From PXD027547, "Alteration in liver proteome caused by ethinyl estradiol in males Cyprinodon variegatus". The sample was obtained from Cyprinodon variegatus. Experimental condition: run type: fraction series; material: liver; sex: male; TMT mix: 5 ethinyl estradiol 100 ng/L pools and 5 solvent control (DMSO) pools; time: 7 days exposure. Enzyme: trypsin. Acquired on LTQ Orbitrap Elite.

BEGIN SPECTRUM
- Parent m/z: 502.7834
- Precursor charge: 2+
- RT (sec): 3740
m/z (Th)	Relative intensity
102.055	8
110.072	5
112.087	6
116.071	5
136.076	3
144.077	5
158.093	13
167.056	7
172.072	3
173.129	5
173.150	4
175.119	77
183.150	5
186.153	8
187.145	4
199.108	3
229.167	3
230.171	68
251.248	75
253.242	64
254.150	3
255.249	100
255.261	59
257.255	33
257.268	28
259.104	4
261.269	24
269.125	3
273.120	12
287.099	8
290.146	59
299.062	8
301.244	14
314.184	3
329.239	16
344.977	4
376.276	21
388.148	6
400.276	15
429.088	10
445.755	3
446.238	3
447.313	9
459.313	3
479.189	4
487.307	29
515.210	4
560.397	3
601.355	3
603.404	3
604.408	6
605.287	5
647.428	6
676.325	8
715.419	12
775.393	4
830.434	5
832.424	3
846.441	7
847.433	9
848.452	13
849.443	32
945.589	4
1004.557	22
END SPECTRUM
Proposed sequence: [TMT6plex]-VASIDDR [95%]
Modifications: a TMT 6/10/11-plex tag on the N-terminus; Elemental formula: C39[13C]4H74N11[15N]O15; Error: +2.1 ppm; Matched intensity: 37%; Backbone bonds with an ion: 5 of 6; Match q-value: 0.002; Observed mass: 1003.552 Da; Residues the ladder does not order: I4-D5
Peak identities: y1 175.12, intact tag 230.17, y2 290.15, b3 487.31, parent 1004.56, b1 329.24, b2 400.28, a1 301.24, y1-NH3 158.09, b5 715.42, y2-NH3 273.12, y6 676.33, y3-NH3 388.15, immonium R-NH3 112.09, y5 605.29, a3 459.31